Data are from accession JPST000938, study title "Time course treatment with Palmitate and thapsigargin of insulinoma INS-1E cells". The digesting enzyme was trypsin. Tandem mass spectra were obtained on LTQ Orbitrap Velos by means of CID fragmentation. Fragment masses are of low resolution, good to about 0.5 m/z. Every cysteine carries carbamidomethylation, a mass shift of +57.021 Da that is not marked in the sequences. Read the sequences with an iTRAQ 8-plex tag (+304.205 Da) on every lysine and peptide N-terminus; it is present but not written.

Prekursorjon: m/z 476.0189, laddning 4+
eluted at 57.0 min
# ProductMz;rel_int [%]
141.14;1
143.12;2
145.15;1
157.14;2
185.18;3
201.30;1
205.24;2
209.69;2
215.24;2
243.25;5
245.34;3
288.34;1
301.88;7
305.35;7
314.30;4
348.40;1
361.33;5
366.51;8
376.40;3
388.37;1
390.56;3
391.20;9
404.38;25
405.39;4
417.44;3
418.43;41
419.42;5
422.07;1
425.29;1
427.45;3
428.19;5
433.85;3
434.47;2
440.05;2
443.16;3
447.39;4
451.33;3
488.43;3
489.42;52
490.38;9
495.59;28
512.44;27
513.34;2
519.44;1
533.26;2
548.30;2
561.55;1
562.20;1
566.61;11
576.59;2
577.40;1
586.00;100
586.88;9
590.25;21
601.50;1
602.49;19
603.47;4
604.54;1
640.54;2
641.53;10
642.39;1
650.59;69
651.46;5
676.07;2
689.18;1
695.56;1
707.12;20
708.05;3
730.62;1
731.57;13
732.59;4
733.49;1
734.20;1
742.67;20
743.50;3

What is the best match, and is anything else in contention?
IALEFDKDRAD
Chance of being right: 99%

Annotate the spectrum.
y3 361.33; y7^3+ 391.20; b1 418.43; b1 13C 419.42; b5^2+ 440.05; b2 489.42; b2 13C 490.38; y10^3+ 495.59; y6^2+ 512.44; b9^3+ 566.61; y7^2+ 586.00; b10^3+ 590.25; b3 602.49; b3 13C 603.47; y8-H2O^2+ 641.53; y8^2+ 650.59; y9^2+ 707.12; b4 731.57; b4 13C 732.59; y10^2+ 742.67

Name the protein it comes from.
Serine beta-lactamase-like protein LACTB, mitochondrial (Lactb, D3ZFJ6, Rattus norvegicus), residues 540 to 550.

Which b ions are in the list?
b1, b2, b3, b4, b5, b9 and b10.